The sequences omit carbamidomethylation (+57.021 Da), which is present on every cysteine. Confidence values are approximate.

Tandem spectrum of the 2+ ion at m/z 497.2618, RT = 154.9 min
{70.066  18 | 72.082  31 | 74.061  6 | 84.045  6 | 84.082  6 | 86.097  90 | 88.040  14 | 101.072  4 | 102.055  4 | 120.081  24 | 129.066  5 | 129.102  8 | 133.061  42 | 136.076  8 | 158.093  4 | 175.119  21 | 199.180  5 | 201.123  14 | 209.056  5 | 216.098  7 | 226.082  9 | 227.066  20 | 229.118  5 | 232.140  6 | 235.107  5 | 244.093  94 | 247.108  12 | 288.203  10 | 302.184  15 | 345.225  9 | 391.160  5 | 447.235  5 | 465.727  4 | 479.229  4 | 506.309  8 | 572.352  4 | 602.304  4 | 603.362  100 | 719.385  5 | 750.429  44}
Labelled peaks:
175.119  y1
288.203  y2
506.309  y4
603.362  y5
302.184  y5(2+)
750.429  y6
244.093  b2
391.160  b3
158.093  y1-NH3
226.082  b2-H2O
227.066  b2-NH3
88.040  a1
216.098  a2
70.066  imm(P)
84.045  imm(Q-NH3)
86.097  imm(L/I)
101.072  imm(Q)
120.081  imm(F)
ID: DQFPAFIR
Probability: 99%
Other possibilities: none in contention
Modifications: none; Calculated monoisotopic mass: 992.5080 Da; Explained intensity: 71%; Bonds covered: 5 of 7; Measured neutral mass: 992.509 Da

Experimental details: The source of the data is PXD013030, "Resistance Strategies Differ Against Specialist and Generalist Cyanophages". Experimental condition: organism: Synechococcus; treatment: cyanophage infection. The protein sample was treated with trypsin for digestion. Instrument = Q Exactive; fragmentation = HCD.